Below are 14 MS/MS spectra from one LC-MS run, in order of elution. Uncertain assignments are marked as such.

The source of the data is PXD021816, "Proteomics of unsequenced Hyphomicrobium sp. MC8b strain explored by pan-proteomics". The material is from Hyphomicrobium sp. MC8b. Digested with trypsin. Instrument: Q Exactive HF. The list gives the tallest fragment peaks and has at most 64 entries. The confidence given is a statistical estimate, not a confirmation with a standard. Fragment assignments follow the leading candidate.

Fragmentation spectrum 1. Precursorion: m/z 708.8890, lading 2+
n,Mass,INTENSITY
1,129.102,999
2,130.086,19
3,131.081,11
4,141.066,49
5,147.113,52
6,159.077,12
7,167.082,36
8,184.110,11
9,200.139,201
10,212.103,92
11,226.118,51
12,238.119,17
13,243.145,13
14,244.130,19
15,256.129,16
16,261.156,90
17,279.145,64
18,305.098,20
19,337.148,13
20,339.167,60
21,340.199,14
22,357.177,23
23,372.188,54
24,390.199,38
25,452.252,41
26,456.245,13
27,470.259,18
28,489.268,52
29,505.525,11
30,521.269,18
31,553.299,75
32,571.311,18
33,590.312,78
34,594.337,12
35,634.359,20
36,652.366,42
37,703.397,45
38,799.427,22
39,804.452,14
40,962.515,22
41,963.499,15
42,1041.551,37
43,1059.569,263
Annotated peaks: nothing assigned
Putative peptide: no confident match
Precursor neutral mass: 1415.763 Da

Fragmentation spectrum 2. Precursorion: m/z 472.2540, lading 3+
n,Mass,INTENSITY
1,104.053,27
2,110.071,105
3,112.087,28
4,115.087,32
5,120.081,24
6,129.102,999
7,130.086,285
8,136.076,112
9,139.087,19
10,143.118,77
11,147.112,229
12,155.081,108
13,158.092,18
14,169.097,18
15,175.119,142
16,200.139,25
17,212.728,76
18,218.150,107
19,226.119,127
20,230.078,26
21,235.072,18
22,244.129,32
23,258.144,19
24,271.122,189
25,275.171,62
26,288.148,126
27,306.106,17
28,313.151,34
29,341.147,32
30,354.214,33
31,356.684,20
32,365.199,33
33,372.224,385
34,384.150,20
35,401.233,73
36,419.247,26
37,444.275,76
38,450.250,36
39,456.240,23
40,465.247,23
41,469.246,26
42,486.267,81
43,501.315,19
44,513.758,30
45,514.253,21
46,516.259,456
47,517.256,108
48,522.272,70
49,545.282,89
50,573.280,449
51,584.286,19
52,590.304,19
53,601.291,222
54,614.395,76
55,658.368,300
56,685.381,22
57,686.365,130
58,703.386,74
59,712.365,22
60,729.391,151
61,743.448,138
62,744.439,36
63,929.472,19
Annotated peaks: 147.112 y1; 218.150 y2; 275.171 y3; 372.224 y4; 486.267 y5; 601.291 y6; 729.391 y7; 365.199 y7^2+; 450.250 y9^2+; 288.148 b2; 401.233 b3; 516.259 b4; 573.280 b5; 686.365 b6; 465.247 b8^2+; 522.272 b9^2+; 129.102 y1-H2O; 130.086 y1-NH3; 200.139 y2-H2O; 258.144 y3-NH3; 354.214 y4-H2O; 712.365 y7-NH3; 356.684 y7-NH3^2+; 271.122 b2-NH3; 456.240 b8-H2O^2+; 513.758 b9-NH3^2+; 590.304 b11-H2O^2+; 545.282 a5; 658.368 a6; 155.081 internal-PG; 226.119 internal-PGA; 230.078 internal-DN; 244.129 internal-KD; 384.150 internal-DNPG; 104.053 Imm-M; 112.087 Imm-R-NH3
Putative peptide: MRLN(deam)GIKDNPGAK
ID confidence: 99%
Alternatives: none
Chemical formula: C59H103N19O19S
Matched intensity: 79%
Backbone bonds with an ion: 11 of 12
Precursor neutral mass: 1413.740 Da

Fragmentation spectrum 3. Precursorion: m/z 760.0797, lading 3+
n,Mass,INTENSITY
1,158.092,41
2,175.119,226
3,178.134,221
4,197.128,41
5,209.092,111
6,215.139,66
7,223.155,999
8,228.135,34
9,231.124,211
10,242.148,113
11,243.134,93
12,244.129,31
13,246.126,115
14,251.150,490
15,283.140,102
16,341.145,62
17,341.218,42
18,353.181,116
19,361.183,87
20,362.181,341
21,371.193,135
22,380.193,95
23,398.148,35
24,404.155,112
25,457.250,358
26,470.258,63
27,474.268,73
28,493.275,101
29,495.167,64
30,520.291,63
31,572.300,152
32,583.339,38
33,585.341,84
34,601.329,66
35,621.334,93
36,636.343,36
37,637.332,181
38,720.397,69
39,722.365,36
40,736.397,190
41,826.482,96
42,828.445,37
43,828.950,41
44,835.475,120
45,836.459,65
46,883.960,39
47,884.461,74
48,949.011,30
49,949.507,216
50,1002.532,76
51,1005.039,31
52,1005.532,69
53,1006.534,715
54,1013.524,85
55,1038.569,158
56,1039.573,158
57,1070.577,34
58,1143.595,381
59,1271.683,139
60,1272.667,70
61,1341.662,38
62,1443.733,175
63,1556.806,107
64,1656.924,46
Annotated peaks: 175.119 y1; 361.183 y3; 474.268 y4; 637.332 y5; 736.397 y6; 835.475 y7; 949.507 y8; 1006.534 y9; 1143.595 y10; 572.300 y10^2+; 1271.683 y11; 636.343 y11^2+; 1443.733 y13; 722.365 y13^2+; 1556.806 y14; 828.445 y15^2+; 949.011 y17^2+; 1013.524 y18^2+; 251.150 b2; 380.193 b3; 493.275 b4; 621.334 b5; 720.397 b6; 1005.532 b9; 158.092 y1-NH3; 883.960 y16-NH3^2+; 1005.039 y18-NH3^2+; 362.181 b3-H2O; 223.155 a2; 215.139 internal-IE-CO; 228.135 internal-QV; 242.148 internal-IQ; 243.134 internal-IE; 244.129 internal-DK; 341.218 internal-IQV; 353.181 internal-EIQ-H2O; 371.193 internal-EIQ; 470.258 internal-EIQV; 828.950 y15^2+ iso1; 884.461 y16-NH3^2+ iso1
Putative peptide: HIEIQVLGDKHGNVVYLGER via the M+2 peak
ID confidence: 99%
Alternatives: none
Chemical formula: C101H162N30O30
Matched intensity: 72%
Backbone bonds with an ion: 16 of 19
Precursor neutral mass: 2277.217 Da (M+2 peak)

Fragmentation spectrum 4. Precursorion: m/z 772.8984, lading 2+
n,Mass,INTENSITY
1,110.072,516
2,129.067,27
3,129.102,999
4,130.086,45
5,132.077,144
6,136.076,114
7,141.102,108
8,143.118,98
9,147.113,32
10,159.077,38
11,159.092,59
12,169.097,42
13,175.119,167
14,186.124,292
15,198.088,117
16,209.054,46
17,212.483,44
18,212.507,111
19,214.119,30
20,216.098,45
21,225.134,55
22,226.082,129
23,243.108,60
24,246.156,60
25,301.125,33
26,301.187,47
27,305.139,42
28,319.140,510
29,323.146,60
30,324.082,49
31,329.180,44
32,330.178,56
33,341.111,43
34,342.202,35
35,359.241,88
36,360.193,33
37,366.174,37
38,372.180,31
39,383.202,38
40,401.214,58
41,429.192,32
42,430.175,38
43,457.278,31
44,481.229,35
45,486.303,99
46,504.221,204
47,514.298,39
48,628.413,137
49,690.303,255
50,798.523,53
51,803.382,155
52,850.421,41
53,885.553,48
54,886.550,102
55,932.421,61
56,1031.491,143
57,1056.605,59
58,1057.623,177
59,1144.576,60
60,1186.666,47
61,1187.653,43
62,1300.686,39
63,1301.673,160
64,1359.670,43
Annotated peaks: 319.140 y2; 504.221 y4; 690.303 y5; 803.382 y6; 932.421 y7; 1031.491 y8; 1144.576 y9; 1359.670 y12; 186.124 b2; 330.178 b4; 401.214 b5; 514.298 b6; 430.175 y3-NH3; 169.097 b2-NH3; 225.134 b3-H2O; 383.202 b5-H2O; 486.303 a6; 198.088 internal-GSA-H2O; 216.098 internal-GSA; 329.180 internal-GSAI; 342.202 internal-IVE; 110.072 Imm-H; 159.092 Imm-W
Putative peptide: GKGSAIVEIWGQH(ox)F
ID confidence: 75%
Alternatives: none
Precursor neutral mass: 1543.782 Da

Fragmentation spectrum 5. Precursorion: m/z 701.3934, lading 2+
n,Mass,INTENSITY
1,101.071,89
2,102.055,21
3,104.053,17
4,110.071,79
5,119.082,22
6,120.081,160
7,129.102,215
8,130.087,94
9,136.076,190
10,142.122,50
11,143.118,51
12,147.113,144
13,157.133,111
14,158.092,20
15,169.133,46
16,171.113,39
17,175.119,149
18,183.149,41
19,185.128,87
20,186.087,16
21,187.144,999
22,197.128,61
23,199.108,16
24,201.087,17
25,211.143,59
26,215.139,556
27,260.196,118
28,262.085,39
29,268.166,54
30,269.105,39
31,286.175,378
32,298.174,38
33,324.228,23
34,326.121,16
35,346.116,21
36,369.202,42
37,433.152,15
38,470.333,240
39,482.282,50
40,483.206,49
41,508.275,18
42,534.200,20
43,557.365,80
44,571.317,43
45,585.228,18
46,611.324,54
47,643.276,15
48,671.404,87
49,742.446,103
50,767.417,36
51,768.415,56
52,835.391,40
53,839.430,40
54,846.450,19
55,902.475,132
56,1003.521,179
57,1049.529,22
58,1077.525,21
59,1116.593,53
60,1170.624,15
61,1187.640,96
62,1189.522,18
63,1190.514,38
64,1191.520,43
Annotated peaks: 147.113 y1; 260.196 y2; 470.333 y4; 557.365 y5; 671.404 y6; 742.446 y7; 1003.521 y9; 1187.640 y11; 215.139 b2; 286.175 b3; 129.102 y1-H2O; 130.087 y1-NH3; 1170.624 y11-NH3; 197.128 b2-H2O; 268.166 b3-H2O; 187.144 a2; 157.133 internal-IA-CO; 158.092 internal-AN-CO; 183.149 internal-PI-CO; 185.128 internal-IA; 186.087 internal-AN; 211.143 internal-PI; 262.085 internal-SC(pam); 298.174 internal-SPI; 324.228 internal-PIL
Putative peptide: TIALSC(pam)ANSPILK
ID confidence: 75%
Alternatives: none
Precursor neutral mass: 1400.772 Da

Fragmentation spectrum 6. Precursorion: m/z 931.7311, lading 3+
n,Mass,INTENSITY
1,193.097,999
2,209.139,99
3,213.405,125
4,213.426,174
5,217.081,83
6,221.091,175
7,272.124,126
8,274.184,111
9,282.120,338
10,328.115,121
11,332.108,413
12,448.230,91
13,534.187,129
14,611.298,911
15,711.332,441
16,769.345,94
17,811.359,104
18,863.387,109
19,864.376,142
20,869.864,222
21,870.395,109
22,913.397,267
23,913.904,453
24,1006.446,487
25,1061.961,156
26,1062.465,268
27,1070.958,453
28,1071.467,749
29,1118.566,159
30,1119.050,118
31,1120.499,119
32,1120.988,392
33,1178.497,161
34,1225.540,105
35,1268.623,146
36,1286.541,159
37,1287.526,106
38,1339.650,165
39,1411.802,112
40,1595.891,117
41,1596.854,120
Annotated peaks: 448.230 y3; 611.298 y4; 863.387 y6; 711.332 y11^2+; 913.397 y15^2+; 1006.446 y16^2+; 1070.958 y17^2+; 1120.499 y18^2+; 221.091 b2; 1061.961 y17-H2O^2+; 1062.465 y17-NH3^2+; 534.187 b5-H2O; 193.097 a2; 217.081 internal-TD; 332.108 internal-TDD; 913.904 y15^2+ iso1; 1071.467 y17^2+ iso1
Putative peptide: GYTDDVEWSAMDATRTEHDYLC(cam)R via the M+2 peak
ID confidence: 90%
Alternatives: none
Chemical formula: C117H171N33O43S2
Matched intensity: 63%
Backbone bonds with an ion: 9 of 22
Precursor neutral mass: 2792.171 Da (M+2 peak)

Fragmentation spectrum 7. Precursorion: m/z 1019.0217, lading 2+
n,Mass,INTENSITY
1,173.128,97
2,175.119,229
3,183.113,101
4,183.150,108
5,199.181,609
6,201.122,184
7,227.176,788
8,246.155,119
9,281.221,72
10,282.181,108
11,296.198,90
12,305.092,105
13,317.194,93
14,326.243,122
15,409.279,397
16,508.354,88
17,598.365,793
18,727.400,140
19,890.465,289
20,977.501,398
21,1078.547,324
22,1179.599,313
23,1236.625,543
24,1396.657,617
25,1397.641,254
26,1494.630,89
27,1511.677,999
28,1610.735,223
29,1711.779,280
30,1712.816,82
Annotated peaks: nothing assigned
Putative peptide: no reliable match
Precursor neutral mass: 2036.029 Da

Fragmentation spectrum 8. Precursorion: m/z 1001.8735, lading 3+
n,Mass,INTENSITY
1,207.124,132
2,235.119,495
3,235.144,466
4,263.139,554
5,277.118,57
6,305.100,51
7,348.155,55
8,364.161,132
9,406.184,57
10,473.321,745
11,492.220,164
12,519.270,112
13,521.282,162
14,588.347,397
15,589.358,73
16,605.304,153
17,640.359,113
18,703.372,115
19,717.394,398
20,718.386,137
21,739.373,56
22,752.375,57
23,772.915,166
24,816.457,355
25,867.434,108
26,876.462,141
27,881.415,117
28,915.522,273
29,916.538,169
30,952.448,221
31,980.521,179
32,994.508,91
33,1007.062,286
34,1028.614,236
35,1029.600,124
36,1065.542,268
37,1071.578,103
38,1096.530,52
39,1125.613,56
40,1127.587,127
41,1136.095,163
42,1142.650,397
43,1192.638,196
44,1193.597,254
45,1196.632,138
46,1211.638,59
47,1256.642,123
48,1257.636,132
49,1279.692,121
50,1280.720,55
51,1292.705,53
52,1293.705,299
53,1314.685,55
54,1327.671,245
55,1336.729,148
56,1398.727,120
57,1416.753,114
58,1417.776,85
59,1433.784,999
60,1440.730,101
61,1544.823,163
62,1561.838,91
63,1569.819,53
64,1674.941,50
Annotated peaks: 473.321 y4; 588.347 y5; 703.372 y6; 816.457 y7; 915.522 y8; 1028.614 y9; 876.462 y23^3+; 263.139 b2; 1256.642 b22-H2O^2+; 235.144 a2; 348.155 internal-FEA
Putative peptide: VYLPHPQIFEAM(ox)QPGHLLVLDDGKLR via the M+1 peak
ID confidence: 45%
Alternatives: VYLPHPQIFEAMQP(ox)GHLLVLDDGKLR via the M+1 peak, 30%
Precursor neutral mass: 3002.599 Da (M+1 peak)

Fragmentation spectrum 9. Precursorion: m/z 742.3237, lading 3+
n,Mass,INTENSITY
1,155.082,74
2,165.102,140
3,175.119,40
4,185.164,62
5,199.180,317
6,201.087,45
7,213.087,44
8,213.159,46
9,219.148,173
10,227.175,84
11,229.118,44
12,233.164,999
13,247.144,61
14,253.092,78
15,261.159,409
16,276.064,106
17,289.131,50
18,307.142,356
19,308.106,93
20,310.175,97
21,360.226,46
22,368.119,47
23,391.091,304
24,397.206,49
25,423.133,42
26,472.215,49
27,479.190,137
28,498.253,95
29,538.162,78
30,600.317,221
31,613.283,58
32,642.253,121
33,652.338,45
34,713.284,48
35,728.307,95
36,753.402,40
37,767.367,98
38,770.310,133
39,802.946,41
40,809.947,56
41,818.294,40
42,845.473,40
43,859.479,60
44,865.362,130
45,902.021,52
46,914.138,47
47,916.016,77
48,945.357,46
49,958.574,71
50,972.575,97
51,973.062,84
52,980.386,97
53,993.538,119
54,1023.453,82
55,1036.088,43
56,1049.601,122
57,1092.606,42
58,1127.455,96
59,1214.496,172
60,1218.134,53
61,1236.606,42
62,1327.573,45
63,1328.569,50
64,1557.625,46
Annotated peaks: 310.175 y2; 397.206 y3; 498.253 y4; 613.283 y5; 307.142 y5^2+; 728.307 y6; 865.362 y7; 980.386 y8; 1127.455 y9; 1214.496 y10; 1327.573 y11; 1557.625 y13; 261.159 b2; 360.226 b3; 713.284 y12-NH3^2+; 770.310 y13-H2O^2+; 233.164 a2; 185.164 internal-IV-CO; 213.159 internal-IV; 219.148 internal-VF-CO; 229.118 internal-DL; 247.144 internal-VF; 253.092 internal-DH; 276.064 internal-C(cam)D; 308.106 internal-FC(cam); 368.119 internal-DHD; 391.091 internal-C(cam)DD; 423.133 internal-FC(cam)D; 1328.569 y11 iso1
Putative peptide: FIVFC(cam)DDLSFDHDDTSYK via the M+1 peak
ID confidence: 99%
Alternatives: none
Chemical formula: C100H138N22O34S
Matched intensity: 59%
Backbone bonds with an ion: 13 of 17
Precursor neutral mass: 2223.949 Da (M+1 peak)

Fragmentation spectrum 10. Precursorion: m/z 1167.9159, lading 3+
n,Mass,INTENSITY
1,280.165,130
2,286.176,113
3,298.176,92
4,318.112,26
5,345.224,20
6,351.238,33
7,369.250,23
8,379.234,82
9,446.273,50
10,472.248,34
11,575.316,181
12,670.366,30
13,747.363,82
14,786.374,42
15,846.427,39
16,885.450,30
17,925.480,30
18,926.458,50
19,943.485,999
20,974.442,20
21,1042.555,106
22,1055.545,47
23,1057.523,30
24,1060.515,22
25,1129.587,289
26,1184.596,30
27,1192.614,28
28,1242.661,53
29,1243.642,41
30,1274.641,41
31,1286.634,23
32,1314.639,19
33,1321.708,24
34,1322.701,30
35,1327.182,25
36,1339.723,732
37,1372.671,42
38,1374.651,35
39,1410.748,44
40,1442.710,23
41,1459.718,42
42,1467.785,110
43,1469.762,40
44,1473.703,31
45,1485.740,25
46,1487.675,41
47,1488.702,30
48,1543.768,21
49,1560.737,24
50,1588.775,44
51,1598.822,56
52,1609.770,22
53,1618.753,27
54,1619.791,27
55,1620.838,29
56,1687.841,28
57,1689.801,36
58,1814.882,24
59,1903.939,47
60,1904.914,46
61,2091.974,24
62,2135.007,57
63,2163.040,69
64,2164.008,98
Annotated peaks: nothing assigned
Putative peptide: none found
Precursor neutral mass: 3500.726 Da

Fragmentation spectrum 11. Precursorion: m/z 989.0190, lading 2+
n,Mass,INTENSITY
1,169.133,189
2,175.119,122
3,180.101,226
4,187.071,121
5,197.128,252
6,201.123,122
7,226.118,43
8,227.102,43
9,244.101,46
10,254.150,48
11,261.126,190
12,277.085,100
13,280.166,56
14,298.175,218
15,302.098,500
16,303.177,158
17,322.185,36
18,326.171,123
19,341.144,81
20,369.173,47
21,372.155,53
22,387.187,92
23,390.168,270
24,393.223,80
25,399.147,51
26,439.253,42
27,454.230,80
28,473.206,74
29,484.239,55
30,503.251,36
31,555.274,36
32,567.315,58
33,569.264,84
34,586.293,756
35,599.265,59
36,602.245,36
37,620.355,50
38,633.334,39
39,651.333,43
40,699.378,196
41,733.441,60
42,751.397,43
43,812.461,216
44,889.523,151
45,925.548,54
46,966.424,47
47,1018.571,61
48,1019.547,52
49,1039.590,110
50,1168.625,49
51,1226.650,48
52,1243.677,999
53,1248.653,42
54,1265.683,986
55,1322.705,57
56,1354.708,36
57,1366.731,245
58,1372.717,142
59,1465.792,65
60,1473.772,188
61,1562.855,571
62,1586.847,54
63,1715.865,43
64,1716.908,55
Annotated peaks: 175.119 y1; 322.185 y2; 393.223 y3; 620.355 y5; 733.441 y6; 889.523 y8; 1018.571 y9; 1243.677 y11; 1372.717 y12; 1473.772 y13; 1586.847 y14; 261.126 b2; 390.168 b3; 503.251 b4; 1226.650 y11-NH3; 1354.708 y12-H2O; 197.128 b2-CH4SO; 326.171 b3-CH4SO; 372.155 b3-H2O; 439.253 b4-CH4SO; 586.293 b5-H2O
Putative peptide: LM(ox)ELTEPQEGVLNIAFR via the M+1 peak
ID confidence: 99%
Alternatives: none
Chemical formula: C87H142N22O28S
Matched intensity: 40%
Backbone bonds with an ion: 12 of 16
Precursor neutral mass: 1976.023 Da (M+1 peak)

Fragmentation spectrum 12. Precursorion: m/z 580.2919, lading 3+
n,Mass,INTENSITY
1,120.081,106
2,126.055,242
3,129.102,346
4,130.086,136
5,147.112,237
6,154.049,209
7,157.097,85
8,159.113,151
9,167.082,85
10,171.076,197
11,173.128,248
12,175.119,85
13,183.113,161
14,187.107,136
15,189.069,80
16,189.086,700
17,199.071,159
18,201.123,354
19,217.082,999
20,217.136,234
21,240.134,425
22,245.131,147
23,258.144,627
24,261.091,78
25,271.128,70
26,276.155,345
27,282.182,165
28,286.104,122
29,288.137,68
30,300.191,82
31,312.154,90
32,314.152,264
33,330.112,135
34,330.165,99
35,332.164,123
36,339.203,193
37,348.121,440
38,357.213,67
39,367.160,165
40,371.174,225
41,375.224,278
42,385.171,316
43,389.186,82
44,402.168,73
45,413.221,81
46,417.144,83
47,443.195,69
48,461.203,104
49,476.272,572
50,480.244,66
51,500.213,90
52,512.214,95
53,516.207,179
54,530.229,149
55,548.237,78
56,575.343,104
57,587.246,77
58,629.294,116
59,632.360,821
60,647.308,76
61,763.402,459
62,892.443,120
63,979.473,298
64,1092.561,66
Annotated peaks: 147.112 y1; 276.155 y2; 375.224 y3; 892.443 y8; 979.473 y9; 1092.561 y10; 217.082 b2; 348.121 b3; 461.203 b4; 548.237 b5; 647.308 b6; 129.102 y1-H2O; 130.086 y1-NH3; 258.144 y2-H2O; 357.213 y3-H2O; 199.071 b2-H2O; 330.112 b3-H2O; 443.195 b4-H2O; 530.229 b5-H2O; 629.294 b6-H2O; 189.086 a2; 282.182 internal-LSV-H2O; 300.191 internal-LSV; 314.152 internal-MLS-H2O; 332.164 internal-MLS
Putative peptide: SEMLSVLSE(me)M(ox)GVAVEK
ID confidence: 30%
Alternatives: none
Precursor neutral mass: 1737.854 Da

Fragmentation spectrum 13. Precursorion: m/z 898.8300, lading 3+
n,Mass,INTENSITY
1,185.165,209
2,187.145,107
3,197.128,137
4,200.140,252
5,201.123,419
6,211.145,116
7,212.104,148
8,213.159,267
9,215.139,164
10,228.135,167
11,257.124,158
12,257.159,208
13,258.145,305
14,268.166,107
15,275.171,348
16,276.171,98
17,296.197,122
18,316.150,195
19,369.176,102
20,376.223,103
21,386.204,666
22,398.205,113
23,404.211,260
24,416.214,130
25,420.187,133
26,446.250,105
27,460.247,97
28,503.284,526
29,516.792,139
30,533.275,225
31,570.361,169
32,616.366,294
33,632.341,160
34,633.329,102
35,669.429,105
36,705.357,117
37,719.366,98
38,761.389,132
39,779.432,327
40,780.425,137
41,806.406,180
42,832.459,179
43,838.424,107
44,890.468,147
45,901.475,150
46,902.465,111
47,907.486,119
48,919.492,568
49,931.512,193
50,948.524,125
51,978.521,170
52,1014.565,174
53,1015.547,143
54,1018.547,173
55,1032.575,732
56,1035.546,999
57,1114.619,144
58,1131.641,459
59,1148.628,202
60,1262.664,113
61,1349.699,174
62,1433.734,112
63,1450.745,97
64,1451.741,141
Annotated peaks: 275.171 y2; 907.486 y7; 978.521 y8; 1035.546 y9; 1148.628 y10; 1262.664 y11; 1349.699 y12; 1450.745 y13; 201.123 b2; 316.150 b3; 705.357 b6; 806.406 b7; 919.492 b8; 460.247 b8^2+; 1032.575 b9; 516.792 b9^2+; 1131.641 b10; 257.159 y2-H2O; 258.145 y2-NH3; 890.468 y7-NH3; 1433.734 y13-NH3; 901.475 b8-H2O; 902.465 b8-NH3; 1014.565 b9-H2O; 1015.547 b9-NH3; 1114.619 b10-NH3; 185.165 internal-IV-CO; 187.145 internal-TL-CO; 197.128 internal-TL-H2O; 200.140 internal-NI-CO; 213.159 internal-IV; 215.139 internal-TL; 228.135 internal-NI; 276.171 internal-FK; 376.223 internal-YLV; 416.214 internal-LTSN; 1451.741 y13 iso1
Putative peptide: TVDFKNTLIVLTSNIGAE(me)YLVNQK
ID confidence: 80%
Alternatives: none
Precursor neutral mass: 2693.468 Da

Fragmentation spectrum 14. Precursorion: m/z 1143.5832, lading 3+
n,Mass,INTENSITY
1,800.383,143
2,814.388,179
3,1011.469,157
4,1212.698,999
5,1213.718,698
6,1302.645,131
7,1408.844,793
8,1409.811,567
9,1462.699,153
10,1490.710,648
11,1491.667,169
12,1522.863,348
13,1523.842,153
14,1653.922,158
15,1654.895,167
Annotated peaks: 1408.844 y12; 1653.922 y14; 1302.645 b12; 1490.710 b14; 814.388 b15^2+
Putative peptide: LAAGTDRP(ox)EDFIGMHFMNPVPLMELVELIR via the M+1 peak
ID confidence: 40%
Alternatives: LAAGTDRPEDFIGM(ox)HFMNPVPLMELVELIR via the M+1 peak, 20%
Precursor neutral mass: 3427.728 Da (M+1 peak)